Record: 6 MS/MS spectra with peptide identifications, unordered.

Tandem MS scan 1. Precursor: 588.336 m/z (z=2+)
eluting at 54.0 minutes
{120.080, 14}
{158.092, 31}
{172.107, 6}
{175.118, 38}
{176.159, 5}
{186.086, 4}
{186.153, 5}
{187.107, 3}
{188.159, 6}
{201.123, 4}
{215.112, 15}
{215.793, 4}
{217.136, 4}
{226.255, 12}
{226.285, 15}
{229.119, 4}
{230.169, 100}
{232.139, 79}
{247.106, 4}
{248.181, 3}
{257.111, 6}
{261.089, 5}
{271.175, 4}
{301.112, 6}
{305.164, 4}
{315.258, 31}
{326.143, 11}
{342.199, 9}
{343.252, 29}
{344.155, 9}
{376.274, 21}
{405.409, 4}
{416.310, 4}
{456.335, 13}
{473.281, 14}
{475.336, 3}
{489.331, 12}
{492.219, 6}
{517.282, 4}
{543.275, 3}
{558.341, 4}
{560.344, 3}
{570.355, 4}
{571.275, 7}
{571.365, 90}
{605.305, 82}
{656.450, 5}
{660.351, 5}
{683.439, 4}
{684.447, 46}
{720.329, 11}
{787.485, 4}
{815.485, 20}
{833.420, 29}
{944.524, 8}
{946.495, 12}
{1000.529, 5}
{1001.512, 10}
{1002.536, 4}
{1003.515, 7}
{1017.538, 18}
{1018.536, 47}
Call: [+229.1629]-ILDLMEGR
Reliability: 0.99
Other possibilities: none
Matched intensity: 68%
Bonds covered: 7 of 7
Measured neutral mass: 1174.657 Da
Annotated peaks: 158.092 = y1-NH3; 175.118 = y1; 201.123 = internal-LD-CO; 215.112 = y2-NH3; 229.119 = internal-LD; 230.169 = intact tag; 232.139 = y2; 261.089 = internal-ME; 315.258 = a1; 342.199 = internal-LDL; 343.252 = b1; 344.155 = y3-NH3; 456.335 = b2; 492.219 = y4; 571.365 = b3; 605.305 = y5; 656.450 = a4; 684.447 = b4; 720.329 = y6; 787.485 = a5; 815.485 = b5; 833.420 = y7; 944.524 = b6

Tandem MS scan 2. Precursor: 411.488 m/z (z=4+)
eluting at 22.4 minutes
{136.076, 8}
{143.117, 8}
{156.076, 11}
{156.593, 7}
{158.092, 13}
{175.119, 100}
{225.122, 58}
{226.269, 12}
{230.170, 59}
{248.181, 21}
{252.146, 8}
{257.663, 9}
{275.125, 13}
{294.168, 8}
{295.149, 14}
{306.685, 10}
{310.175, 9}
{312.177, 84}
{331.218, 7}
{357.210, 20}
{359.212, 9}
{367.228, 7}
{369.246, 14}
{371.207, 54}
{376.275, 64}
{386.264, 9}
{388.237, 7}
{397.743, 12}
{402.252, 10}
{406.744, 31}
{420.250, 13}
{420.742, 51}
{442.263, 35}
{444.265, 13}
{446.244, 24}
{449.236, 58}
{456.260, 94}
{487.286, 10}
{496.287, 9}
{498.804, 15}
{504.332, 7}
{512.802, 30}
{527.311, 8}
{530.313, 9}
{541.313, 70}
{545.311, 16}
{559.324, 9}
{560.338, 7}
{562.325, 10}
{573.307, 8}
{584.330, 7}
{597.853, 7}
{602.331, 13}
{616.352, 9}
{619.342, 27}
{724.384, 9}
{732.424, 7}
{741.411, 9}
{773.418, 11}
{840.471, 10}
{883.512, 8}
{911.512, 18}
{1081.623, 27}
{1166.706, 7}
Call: [+229.1629]-RPEEVALGLHHR
Reliability: 0.99
Other possibilities: none
Matched intensity: 63%
Bonds covered: 9 of 11
Measured neutral mass: 1641.923 Da
Annotated peaks: 156.593 = y2 2+; 158.092 = y1-NH3; 175.119 = y1; 225.122 = y3 2+; 230.170 = intact tag; 275.125 = internal-HH; 294.168 = y2-H2O; 295.149 = y2-NH3; 306.685 = b3 2+; 310.175 = y5 2+; 312.177 = y2; 371.207 = b4 2+; 420.742 = b5 2+; 449.236 = y3; 456.260 = b6 2+; 512.802 = b7 2+; 541.313 = b8 2+; 562.325 = y4; 597.853 = b9 2+; 619.342 = y5; 724.384 = b4-NH3; 732.424 = y6; 741.411 = b4; 840.471 = b5; 911.512 = b6; 1081.623 = b8

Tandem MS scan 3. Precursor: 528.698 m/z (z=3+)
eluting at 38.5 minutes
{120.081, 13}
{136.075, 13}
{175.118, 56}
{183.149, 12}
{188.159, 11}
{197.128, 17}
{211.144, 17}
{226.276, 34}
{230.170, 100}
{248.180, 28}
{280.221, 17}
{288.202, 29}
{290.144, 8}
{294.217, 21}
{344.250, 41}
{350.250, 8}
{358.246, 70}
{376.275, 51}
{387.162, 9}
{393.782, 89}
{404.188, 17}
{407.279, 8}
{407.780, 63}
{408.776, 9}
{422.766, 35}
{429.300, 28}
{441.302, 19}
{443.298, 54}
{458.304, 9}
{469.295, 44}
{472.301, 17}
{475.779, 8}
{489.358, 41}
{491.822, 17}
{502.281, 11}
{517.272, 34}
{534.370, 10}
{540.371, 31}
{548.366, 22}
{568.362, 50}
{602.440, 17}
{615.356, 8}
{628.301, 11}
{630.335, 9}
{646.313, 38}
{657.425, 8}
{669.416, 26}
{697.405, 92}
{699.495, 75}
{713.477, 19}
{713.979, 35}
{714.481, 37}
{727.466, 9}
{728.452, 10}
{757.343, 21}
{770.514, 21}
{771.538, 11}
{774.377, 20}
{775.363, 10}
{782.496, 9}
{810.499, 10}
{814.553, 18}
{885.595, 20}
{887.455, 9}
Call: [+229.1629]-K[+229.1629]QVAPLLK[+229.1629]
Reliability: 0.99
Other possibilities: none
Matched intensity: 34%
Bonds covered: 7 of 7
Measured neutral mass: 1583.072 Da
Annotated peaks: 230.170 = intact tag; 294.217 = b1 2+; 350.250 = y4 2+; 358.246 = b2 2+; 376.275 = y1; 407.780 = b3 2+; 443.298 = b4 2+; 489.358 = y2; 491.822 = b5 2+; 548.366 = b6 2+; 602.440 = y3; 699.495 = y4; 814.553 = b3; 885.595 = b4

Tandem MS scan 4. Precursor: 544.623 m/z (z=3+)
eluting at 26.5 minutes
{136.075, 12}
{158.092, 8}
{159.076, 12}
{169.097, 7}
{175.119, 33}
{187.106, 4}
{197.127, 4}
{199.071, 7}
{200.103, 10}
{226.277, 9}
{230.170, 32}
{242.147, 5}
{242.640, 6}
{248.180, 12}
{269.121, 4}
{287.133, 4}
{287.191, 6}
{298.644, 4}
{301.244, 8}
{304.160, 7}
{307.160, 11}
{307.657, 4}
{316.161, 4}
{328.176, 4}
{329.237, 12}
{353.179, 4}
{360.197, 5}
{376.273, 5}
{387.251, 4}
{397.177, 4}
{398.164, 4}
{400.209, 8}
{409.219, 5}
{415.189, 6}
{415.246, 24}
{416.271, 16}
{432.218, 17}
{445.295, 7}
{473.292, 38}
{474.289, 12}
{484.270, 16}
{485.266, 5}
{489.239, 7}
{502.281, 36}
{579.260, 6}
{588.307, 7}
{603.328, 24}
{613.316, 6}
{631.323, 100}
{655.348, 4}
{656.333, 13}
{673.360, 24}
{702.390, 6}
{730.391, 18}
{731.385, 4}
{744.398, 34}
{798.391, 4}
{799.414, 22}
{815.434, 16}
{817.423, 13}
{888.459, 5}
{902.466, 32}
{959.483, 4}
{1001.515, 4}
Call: [+229.1629]-GQSEVSAAQLQER
Reliability: 0.99
Other possibilities: none
Matched intensity: 70%
Bonds covered: 11 of 12
Measured neutral mass: 1630.847 Da
Annotated peaks: 158.092 = y1-NH3; 159.076 = internal-SA; 169.097 = internal-VS-H2O; 175.119 = y1; 187.106 = internal-VS; 200.103 = internal-AQ; 230.170 = intact tag; 242.147 = internal-QL; 287.133 = y2-NH3; 287.191 = b1; 304.160 = y2; 328.176 = y5-H2O 2+; 387.251 = a2; 415.189 = y3-NH3; 415.246 = b2; 432.218 = y3; 474.289 = a3; 484.270 = b3-H2O; 502.281 = b3; 603.328 = a4; 613.316 = b4-H2O; 631.323 = b4; 655.348 = y5-H2O; 656.333 = y5-NH3; 673.360 = y5; 730.391 = b5; 744.398 = y6; 799.414 = b6-H2O; 815.434 = y7; 817.423 = b6; 888.459 = b7; 902.466 = y8

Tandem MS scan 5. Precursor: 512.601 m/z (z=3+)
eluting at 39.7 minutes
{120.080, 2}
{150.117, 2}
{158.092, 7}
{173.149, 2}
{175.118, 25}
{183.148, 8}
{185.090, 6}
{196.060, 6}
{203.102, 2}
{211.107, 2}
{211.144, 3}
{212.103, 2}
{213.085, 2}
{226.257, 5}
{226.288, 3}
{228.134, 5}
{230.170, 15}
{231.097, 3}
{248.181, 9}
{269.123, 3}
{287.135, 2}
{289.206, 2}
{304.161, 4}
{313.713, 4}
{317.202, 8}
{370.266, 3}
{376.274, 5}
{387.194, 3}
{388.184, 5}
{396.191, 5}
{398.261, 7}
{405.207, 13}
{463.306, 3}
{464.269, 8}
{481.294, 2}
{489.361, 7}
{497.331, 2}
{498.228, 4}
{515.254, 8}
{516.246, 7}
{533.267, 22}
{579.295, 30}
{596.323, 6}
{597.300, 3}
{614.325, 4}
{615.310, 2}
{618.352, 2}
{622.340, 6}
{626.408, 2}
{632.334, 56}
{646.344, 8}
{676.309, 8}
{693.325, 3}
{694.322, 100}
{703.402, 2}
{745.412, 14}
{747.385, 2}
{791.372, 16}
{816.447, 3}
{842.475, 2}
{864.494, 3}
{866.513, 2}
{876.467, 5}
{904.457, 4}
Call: [+229.1629]-SFDDPIVQTER
Reliability: 0.99
Other possibilities: none
Matched intensity: 77%
Bonds covered: 10 of 10
Measured neutral mass: 1534.781 Da
Annotated peaks: 120.080 = immonium F; 158.092 = y1-NH3; 175.118 = y1; 183.148 = internal-PI-CO; 185.090 = internal-DP-CO; 203.102 = internal-TE-CO; 211.144 = internal-PI; 213.085 = internal-DP; 228.134 = internal-VQ; 230.170 = intact tag; 231.097 = internal-TE; 287.135 = y2-NH3; 289.206 = a1; 304.161 = y2; 317.202 = b1; 387.194 = y3-H2O; 388.184 = y3-NH3; 405.207 = y3; 464.269 = b2; 515.254 = y4-H2O; 516.246 = y4-NH3; 533.267 = y4; 579.295 = b3; 614.325 = y5-H2O; 615.310 = y5-NH3; 632.334 = y5; 676.309 = b4-H2O; 694.322 = b4; 745.412 = y6; 791.372 = b5; 842.475 = y7; 876.467 = a6; 904.457 = b6

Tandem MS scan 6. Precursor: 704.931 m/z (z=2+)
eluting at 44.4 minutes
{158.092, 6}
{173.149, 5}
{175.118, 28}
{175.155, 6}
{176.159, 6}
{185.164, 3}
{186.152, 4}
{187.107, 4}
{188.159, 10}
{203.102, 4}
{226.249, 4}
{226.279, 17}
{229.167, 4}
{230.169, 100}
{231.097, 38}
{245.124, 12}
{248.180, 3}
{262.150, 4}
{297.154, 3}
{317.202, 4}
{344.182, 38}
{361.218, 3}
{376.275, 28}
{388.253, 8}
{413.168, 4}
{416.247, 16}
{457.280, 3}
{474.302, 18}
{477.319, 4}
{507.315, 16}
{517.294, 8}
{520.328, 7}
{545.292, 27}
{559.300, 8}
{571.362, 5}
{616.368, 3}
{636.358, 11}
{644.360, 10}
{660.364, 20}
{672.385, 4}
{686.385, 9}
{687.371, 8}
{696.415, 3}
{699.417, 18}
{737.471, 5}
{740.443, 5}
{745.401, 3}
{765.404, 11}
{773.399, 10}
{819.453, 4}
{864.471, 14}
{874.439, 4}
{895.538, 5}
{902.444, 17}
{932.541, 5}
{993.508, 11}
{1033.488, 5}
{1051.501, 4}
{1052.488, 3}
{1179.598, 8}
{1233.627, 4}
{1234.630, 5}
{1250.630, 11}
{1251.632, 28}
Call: [+229.1629]-SQNIFLTK[+229.1629]
Reliability: 0.90
Other possibilities: none
Matched intensity: 23%
Bonds covered: 6 of 7
Measured neutral mass: 1407.847 Da
Annotated peaks: 230.169 = intact tag; 317.202 = b1; 376.275 = y1; 477.319 = y2; 559.300 = b3; 672.385 = b4; 696.415 = precursor-NH3 2+; 737.471 = y4; 819.453 = b5; 932.541 = b6

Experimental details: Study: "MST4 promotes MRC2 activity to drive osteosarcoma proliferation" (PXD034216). Derived from Homo sapiens. Sample conditions: strain: SaOS-2; material: osteosarcoma cells; tmt mix: MST4 overexpression and empty vector control, three replicates each. Enzyme used for proteolysis: trypsin. Fragmentation: HCD; instrument: Orbitrap Fusion.